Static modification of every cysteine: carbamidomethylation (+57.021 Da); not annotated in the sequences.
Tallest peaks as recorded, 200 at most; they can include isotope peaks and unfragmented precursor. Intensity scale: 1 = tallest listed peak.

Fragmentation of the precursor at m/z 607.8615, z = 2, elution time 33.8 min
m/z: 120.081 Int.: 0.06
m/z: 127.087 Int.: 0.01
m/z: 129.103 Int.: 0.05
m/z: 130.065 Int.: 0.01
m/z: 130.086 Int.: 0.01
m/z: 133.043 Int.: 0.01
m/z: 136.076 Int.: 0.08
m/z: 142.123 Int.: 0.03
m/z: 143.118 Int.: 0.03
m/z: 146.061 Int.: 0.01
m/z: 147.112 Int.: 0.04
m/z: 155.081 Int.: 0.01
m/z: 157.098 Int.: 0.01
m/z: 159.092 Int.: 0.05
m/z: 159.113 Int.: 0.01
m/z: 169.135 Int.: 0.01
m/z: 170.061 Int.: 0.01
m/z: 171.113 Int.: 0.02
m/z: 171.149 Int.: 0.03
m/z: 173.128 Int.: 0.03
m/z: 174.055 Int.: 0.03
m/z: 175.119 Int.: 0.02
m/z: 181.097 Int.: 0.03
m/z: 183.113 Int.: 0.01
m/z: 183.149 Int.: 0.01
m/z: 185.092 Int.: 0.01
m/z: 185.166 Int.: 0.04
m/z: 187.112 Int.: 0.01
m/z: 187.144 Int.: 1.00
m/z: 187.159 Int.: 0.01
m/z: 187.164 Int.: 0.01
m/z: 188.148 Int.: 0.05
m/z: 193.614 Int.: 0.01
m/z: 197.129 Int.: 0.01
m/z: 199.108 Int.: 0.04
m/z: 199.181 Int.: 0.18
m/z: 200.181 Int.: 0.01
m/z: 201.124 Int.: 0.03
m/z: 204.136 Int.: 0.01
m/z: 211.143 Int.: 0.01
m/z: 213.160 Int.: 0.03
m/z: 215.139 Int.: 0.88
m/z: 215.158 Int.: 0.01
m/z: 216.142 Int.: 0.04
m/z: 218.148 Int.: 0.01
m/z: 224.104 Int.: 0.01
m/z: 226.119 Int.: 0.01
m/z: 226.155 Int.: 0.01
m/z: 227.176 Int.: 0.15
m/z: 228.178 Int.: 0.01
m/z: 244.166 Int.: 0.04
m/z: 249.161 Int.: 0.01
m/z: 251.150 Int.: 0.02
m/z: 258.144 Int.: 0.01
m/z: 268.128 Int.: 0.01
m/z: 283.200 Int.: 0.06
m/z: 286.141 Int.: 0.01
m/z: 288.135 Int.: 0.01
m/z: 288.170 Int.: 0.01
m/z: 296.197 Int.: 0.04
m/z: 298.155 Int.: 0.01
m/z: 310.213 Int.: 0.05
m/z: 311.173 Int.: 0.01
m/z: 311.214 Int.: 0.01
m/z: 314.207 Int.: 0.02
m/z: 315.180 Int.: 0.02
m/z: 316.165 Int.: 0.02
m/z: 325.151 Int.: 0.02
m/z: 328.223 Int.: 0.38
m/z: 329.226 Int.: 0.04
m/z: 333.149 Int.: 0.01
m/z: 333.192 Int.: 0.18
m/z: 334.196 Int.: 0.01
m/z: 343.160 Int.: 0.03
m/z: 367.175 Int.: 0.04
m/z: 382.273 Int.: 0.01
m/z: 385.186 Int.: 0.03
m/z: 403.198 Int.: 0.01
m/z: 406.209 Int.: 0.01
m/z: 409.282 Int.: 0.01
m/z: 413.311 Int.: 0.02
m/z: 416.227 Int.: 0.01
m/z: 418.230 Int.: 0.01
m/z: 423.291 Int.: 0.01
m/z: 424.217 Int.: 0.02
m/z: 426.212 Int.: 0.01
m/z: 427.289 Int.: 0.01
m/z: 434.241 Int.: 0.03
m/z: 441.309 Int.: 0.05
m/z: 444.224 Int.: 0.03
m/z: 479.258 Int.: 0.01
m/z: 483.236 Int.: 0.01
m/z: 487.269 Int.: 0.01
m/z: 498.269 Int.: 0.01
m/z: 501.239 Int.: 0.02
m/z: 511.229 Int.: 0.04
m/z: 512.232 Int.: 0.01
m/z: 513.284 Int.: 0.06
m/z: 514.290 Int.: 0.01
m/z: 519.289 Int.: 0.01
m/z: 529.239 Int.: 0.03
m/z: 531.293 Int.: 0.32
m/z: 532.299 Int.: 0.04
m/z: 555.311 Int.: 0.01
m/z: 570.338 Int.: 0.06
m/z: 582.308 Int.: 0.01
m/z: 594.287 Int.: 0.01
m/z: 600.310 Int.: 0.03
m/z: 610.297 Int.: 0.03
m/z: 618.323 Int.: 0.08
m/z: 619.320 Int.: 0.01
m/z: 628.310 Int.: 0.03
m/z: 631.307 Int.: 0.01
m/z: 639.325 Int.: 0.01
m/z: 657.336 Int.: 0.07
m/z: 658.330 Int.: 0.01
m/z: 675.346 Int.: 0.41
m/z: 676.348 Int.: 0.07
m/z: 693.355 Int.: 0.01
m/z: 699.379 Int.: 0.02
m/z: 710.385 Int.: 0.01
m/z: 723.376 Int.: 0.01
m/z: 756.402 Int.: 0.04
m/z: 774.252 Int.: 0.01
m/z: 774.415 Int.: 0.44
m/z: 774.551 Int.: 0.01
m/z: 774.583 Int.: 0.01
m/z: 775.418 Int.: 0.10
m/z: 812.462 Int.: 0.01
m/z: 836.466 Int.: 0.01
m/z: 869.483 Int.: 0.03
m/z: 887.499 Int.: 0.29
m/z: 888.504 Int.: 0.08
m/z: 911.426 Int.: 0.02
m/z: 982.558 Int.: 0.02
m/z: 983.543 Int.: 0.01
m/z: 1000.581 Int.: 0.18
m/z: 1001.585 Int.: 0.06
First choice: TLLLVGSPTWK
Confidence: 99%
Runners-up: none
Calculated mass: 1213.7071 Da
Bond coverage: 9 of 10
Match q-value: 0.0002
Organism: Homo sapiens
Stretches of unproven order: T1-L2
Peak annotations:
y1-H2O 129.103
y1-NH3 130.086
y1 147.112
int. VG 157.098
immonium W 159.092
int. PT-CO 171.113
int. PT-H2O 181.097
int. SP 185.092
int. LV-CO 185.166
a2 187.144
a2 M+1 188.148
b2-H2O 197.129
int. PT 199.108
int. LL-CO 199.181
int. LV 213.160
b2 215.139
b2 M+1 216.142
int. LL 227.176
int. LL M+1 228.178
int. SPT-H2O 268.128
int. SPT 286.141
int. TW 288.135
b3-H2O 310.213
b3-H2O M+1 311.214
y2-H2O 315.180
y2-NH3 316.165
b3 328.223
b3 M+1 329.226
y2 333.192
y2 M+1 334.196
int. GSPT 343.160
int. PTW-H2O 367.175
int. PTW 385.186
a4 413.311
y3-H2O 416.227
y3 434.241
b4 441.309
y4-H2O 513.284
y4-H2O M+1 514.290
y4 531.293
y4 M+1 532.299
y5-H2O 600.310
y5 618.323
y6-H2O 657.336
y6 675.346
y6 M+1 676.348
y7-H2O 756.402
y7 774.415
y7 M+1 775.418
y8-H2O 869.483
y8 887.499
y8 M+1 888.504
y9 1000.581
y9 M+1 1001.585

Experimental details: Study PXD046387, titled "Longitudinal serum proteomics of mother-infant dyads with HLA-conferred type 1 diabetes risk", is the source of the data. The sample was prepared from Homo sapiens. The sample: material: serum; clinical group: HLA-conferred type 1 diabetes risk. Protein cleavage by trypsin. Spectra from Q Exactive HF, fragmentation method HCD.